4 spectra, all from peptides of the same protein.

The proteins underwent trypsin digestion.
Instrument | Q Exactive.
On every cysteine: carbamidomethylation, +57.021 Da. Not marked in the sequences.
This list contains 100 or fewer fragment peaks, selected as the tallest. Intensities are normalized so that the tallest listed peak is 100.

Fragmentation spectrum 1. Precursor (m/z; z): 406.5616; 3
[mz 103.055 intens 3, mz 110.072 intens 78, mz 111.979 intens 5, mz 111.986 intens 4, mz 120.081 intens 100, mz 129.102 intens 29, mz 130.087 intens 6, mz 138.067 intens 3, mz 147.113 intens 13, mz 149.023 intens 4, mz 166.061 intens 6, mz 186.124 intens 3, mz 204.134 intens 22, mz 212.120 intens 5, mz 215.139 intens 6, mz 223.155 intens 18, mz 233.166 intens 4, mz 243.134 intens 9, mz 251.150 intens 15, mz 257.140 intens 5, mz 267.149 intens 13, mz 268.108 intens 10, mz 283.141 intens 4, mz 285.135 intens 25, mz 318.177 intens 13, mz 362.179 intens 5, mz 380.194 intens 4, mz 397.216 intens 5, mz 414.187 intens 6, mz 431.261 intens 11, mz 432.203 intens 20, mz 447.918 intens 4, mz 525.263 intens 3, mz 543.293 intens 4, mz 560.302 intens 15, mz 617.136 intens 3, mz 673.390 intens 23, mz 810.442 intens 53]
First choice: IFFHIELNGK (confidence 99%)
Peak assignments: y1 +K = 147.113, y2 +G = 204.134, y3 +N = 318.177, y4 +L = 431.261, y5 +E = 560.302, y6 +I = 673.390, y7 +H = 810.442, y1-H2O = 129.102, y1-NH3 = 130.087, y2-H2O = 186.124, y7-NH3++ = 397.216, a2 = 233.166, int. IE-CO = 215.139, int. HI-CO = 223.155, int. IE = 243.134, int. HI = 251.150, int. FH-CO = 257.140, int. FH = 285.135, int. HIE-H2O = 362.179, int. HIE = 380.194, int. FFH = 432.203, immonium H = 110.072, immonium F = 120.081

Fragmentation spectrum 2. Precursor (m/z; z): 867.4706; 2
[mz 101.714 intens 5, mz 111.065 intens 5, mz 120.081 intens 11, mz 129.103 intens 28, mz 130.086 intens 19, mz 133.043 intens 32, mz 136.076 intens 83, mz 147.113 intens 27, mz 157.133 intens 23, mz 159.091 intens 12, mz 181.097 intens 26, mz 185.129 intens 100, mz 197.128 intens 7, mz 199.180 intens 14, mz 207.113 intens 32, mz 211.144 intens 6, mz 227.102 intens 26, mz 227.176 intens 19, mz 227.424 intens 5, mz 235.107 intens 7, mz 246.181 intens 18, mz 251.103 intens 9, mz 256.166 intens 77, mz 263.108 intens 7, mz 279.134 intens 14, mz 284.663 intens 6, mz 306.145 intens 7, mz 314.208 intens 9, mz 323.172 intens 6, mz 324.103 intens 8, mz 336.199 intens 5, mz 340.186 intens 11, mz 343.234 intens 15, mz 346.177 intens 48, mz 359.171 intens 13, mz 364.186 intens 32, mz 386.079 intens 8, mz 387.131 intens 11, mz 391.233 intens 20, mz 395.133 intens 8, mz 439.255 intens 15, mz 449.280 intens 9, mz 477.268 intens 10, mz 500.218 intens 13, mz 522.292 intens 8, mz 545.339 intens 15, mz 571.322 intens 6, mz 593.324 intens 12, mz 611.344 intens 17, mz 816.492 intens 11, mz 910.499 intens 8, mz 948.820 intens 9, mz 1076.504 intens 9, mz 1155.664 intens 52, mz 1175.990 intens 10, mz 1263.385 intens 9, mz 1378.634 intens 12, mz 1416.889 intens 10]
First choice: IAAYCPELVTAWIVK (confidence 99%)
Peak assignments: y1 +K = 147.113, y2 +V = 246.181, y4 +WI = 545.339, y7 +VTA = 816.492, y10 +PEL = 1155.664, b2 +IA = 185.129, b3 +A = 256.166, y1-H2O = 129.103, y1-NH3 = 130.086, a2 = 157.133, int. AY-CO = 207.113, int. PE = 227.102, int. AY = 235.107, int. AAY = 306.145, int. LVT = 314.208, int. YC = 324.103, int. PEL = 340.186, int. TAW = 359.171, int. CPE = 387.131, int. PELV = 439.255, int. CPEL = 500.218, immonium C(cam) = 133.043, immonium Y = 136.076, immonium W = 159.091

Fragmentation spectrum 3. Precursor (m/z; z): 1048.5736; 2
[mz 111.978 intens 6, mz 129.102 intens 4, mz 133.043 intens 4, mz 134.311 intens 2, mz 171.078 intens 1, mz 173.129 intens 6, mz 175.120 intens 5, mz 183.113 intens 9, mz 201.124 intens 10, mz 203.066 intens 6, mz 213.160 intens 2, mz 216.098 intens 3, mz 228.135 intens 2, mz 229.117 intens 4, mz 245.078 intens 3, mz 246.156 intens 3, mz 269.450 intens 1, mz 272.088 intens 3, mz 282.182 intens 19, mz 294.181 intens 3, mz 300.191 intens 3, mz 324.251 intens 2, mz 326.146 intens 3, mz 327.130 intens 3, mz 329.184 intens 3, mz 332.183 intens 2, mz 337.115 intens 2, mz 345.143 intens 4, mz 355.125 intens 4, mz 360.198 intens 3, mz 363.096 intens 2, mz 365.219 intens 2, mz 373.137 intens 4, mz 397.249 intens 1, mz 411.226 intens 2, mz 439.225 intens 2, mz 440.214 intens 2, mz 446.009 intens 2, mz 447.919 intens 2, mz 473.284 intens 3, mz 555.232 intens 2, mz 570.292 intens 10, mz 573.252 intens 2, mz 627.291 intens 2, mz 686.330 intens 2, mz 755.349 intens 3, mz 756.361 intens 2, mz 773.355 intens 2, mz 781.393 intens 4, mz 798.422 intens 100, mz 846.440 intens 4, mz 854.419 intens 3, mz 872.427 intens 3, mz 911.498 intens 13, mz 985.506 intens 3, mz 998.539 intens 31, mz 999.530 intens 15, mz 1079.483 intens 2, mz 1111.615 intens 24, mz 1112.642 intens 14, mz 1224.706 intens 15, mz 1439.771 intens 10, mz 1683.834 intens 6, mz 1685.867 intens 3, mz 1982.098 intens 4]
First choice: VTVLDESQLLSIPNNLNAR (confidence 99%)
Peak assignments: y1 +R = 175.120, y2 +A = 246.156, y3 +N = 360.198, y4 +L = 473.284, y7 +PNN = 798.422, y8 +I = 911.498, y9 +S = 998.539, y10 +L = 1111.615, y11 +L = 1224.706, y13 +SQ = 1439.771, y15 +DE = 1683.834, b2 +VT = 201.124, b3 +V = 300.191, b8 = 872.427, b9 +L = 985.506, y5-NH3 = 570.292, y7-NH3 = 781.393, b2-H2O = 183.113, b3-H2O = 282.182, b8-H2O = 854.419, a2 = 173.129, int. VL = 213.160, int. SQ = 216.098, int. NL = 228.135, int. LD = 229.117, int. DE = 245.078, int. PNN = 326.146, int. ESQ-H2O = 327.130, int. SQL = 329.184, int. ESQ = 345.143

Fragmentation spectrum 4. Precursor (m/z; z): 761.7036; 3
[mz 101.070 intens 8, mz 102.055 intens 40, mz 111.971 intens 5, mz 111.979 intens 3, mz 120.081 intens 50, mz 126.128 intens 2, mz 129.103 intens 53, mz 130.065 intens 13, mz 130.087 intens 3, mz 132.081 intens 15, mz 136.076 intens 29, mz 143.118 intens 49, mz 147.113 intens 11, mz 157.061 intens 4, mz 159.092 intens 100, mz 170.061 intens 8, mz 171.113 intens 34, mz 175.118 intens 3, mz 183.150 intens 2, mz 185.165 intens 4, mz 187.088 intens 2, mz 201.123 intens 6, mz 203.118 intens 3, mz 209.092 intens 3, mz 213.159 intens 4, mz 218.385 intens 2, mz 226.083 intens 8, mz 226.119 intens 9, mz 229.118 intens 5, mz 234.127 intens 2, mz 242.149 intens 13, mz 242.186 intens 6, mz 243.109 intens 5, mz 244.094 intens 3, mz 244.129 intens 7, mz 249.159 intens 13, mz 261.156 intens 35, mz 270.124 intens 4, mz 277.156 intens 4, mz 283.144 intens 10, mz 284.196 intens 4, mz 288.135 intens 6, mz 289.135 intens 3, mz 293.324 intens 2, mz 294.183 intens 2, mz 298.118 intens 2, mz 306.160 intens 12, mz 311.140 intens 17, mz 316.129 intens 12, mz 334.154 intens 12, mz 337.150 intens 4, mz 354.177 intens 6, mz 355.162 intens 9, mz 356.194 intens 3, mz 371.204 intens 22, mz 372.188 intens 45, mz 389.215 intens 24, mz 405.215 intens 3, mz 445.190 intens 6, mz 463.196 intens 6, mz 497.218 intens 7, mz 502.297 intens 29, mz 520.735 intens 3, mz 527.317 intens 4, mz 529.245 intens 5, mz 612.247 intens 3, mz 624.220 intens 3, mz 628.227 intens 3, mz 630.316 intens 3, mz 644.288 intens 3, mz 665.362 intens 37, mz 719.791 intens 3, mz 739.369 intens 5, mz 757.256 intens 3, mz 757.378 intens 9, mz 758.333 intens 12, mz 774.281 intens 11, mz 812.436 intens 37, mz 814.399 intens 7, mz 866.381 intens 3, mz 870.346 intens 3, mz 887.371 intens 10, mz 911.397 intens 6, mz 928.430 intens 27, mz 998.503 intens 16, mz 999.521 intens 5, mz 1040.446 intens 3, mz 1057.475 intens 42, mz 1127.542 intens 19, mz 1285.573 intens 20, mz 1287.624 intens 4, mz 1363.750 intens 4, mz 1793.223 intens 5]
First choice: AVLKDDDGNEVEWFYIQNK (confidence 99%)
Peak assignments: y1 +K = 147.113, y2 +N = 261.156, y3 +Q = 389.215, y4 +I = 502.297, y5 +Y = 665.362, y6 +F = 812.436, y7 +W = 998.503, y8 +E = 1127.542, b2 +AV = 171.113, b3 +L = 284.196, b5 +KD = 527.317, b7 +DD = 757.378, b8 +G = 814.399, b9 +N = 928.430, b10 +E = 1057.475, b10++ = 529.245, b12 +VE = 1285.573, y1-H2O = 129.103, y1-NH3 = 130.087, y2-NH3 = 244.129, y3-H2O = 371.204, y3-NH3 = 372.188, b7-H2O = 739.369, b9-NH3 = 911.397, b10-NH3 = 1040.446, b10-NH3++ = 520.735, a2 = 143.118, int. VL-CO = 185.165, int. EV-CO = 201.123, int. VL = 213.159, int. NE-H2O = 226.083, int. EV = 229.118, int. IQ = 242.149, int. LK = 242.186, int. QN = 243.109, int. NE = 244.094, int. YI-CO = 249.159, int. YI = 277.156, int. FY-CO = 283.144, int. EW-CO = 288.135, int. EW-H2O = 298.118, int. WF-CO = 306.160, int. FY = 311.140, int. EW = 316.129, int. WF = 334.154, int. IQN = 356.194, int. YIQ = 405.215, int. EWF-H2O = 445.190, int. EWF = 463.196, int. WFY = 497.218, immonium Q = 101.070, immonium E = 102.055, immonium F = 120.081, immonium Y = 136.076, immonium W = 159.092

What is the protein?
Lipoprotein (TPE_0459, S5ZSA3, Treponema pedis).

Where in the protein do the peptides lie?
IFFHIELNGK (115-124), IAAYCPELVTAWIVK (191-205), VTVLDESQLLSIPNNLNAR (286-304), AVLKDDDGNEVEWFYIQNK (321-339).

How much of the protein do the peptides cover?
18% (63 of 353 residues).